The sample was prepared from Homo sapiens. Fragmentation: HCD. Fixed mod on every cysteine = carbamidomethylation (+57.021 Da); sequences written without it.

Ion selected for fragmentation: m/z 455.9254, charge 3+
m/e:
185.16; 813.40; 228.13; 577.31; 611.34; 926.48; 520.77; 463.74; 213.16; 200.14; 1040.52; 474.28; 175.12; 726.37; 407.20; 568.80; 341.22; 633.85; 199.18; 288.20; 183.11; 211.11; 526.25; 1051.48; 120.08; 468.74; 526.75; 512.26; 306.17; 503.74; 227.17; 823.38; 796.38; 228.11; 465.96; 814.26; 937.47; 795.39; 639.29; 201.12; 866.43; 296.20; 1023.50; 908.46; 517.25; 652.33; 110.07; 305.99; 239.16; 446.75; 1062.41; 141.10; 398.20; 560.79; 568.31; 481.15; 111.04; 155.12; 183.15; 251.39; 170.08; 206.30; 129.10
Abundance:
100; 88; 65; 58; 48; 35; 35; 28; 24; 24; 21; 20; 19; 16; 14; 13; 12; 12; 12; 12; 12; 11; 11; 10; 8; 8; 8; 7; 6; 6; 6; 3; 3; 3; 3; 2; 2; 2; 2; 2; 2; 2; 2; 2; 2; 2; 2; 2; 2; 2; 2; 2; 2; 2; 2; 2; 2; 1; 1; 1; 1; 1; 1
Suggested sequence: VILNISDHWIR [99%]
Mods: none
Calculated monoisotopic mass: 1364.7565 Da
Precursor mass error: -1.5 ppm
Bond coverage: 10 of 10
From protein: COP9 signalosome complex subunit 6 (COPS6, Q7L5N1)
Residues: 47-57
Protein's organism: Homo sapiens
Neutral mass: 1364.754 Da
Order not shown by the fragments: none
Ion assignments: 110.07: imm(H), 175.12: y1, 183.11: int IS-H2O, 185.16: a2, 199.18: int IL-CO, 200.14: int LN-CO, 201.12: int IS, 213.16: b2, 227.17: int IL, 228.13: int LN, 288.20: y2, 306.17: y4++, 341.22: int ILN, 398.20: y6-H2O++, 407.20: y6++, 446.75: b8++, 463.74: y7++, 474.28: y3, 520.77: y8++, 568.31: y9-H2O++, 568.80: y9-NH3++, 577.31: y9++, 611.34: y4, 633.85: y10++, 726.37: y5, 795.39: y6-H2O, 796.38: y6-NH3, 813.40: y6, 908.46: y7-H2O, 926.48: y7, 1023.50: y8-NH3, 1040.52: y8